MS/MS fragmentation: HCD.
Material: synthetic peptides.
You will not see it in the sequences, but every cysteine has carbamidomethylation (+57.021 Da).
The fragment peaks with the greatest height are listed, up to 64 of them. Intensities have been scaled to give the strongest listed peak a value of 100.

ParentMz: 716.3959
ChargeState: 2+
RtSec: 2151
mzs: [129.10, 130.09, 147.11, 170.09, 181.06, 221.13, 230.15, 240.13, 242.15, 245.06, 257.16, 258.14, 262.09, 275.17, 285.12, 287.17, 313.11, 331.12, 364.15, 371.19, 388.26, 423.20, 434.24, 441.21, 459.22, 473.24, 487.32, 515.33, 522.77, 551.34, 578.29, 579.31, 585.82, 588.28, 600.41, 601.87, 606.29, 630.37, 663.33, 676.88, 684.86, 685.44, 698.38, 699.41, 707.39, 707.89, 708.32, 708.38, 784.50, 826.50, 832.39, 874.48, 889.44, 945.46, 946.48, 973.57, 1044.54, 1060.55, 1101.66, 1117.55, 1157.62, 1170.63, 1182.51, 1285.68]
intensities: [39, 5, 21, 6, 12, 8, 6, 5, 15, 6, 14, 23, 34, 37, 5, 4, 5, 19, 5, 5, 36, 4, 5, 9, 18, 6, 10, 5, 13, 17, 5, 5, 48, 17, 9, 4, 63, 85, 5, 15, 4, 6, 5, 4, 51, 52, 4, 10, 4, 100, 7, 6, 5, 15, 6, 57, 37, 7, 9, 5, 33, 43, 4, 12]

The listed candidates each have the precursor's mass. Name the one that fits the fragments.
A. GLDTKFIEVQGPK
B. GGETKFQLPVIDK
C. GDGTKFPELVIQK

Answer C: GDGTKFPELVIQK. Matched b and y ions stand at 2 for A, 5 for B and 21 for C.

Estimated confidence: 0.99
Ions assigned: y1 (147.11), y2 (275.17), y3 (388.26), y4 (487.32), y5 (600.41), y7 (826.50), y8 (973.57), y9 (1101.66), y9++ (551.34), y10++ (601.87), y11++ (630.37), b4 (331.12), b5 (459.22), b6 (606.29), b8 (832.39), b9++ (473.24), b10 (1044.54), b10++ (522.77), b11 (1157.62), b11++ (579.31), b12 (1285.68), y1-H2O (129.10), y1-NH3 (130.09), y2-H2O (257.16), y2-NH3 (258.14), b4-H2O (313.11), b5-H2O (441.21), b6-H2O (588.28), a6 (578.29), precursor-H2O++ (707.39), internal TK (230.15), internal IQ (242.15), internal GTK (287.17), internal GTKF (434.24), precursor-H2O++ isotope (707.89)